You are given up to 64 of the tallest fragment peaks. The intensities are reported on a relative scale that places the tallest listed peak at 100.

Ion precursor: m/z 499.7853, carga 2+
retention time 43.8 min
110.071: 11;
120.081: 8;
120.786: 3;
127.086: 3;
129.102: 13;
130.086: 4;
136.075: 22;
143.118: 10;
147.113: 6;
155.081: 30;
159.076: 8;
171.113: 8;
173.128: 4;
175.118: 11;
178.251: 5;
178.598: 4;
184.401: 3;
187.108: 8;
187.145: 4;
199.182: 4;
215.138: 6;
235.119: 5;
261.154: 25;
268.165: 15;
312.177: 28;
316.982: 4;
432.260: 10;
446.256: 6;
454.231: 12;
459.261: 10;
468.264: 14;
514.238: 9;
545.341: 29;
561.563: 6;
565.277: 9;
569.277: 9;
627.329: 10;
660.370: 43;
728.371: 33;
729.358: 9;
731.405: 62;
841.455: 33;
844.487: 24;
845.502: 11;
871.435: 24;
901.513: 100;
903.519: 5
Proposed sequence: PGLADLAVSR - 0.99
Chemical formula: C43H75N13O14
Theoretical neutral mass: 997.5556 Da
Explained intensity: 51%
Bonds covered: 7 of 9
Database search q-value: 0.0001
Measured neutral mass: 997.556 Da
Labelled peaks:
y9 901.513
y7 731.405
y6 660.370
b2 155.081
y5 545.341
y8 844.487
b3 268.165
b5 454.231
y1 175.118
y4 432.260
internal-GL-CO 143.118
internal-GL 171.113
internal-VS 187.108
a2 127.086

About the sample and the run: The sample was sourced from Staphylococcus aureus. Proteolysis was carried out with trypsin. MS/MS acquired on Orbitrap Fusion Lumos.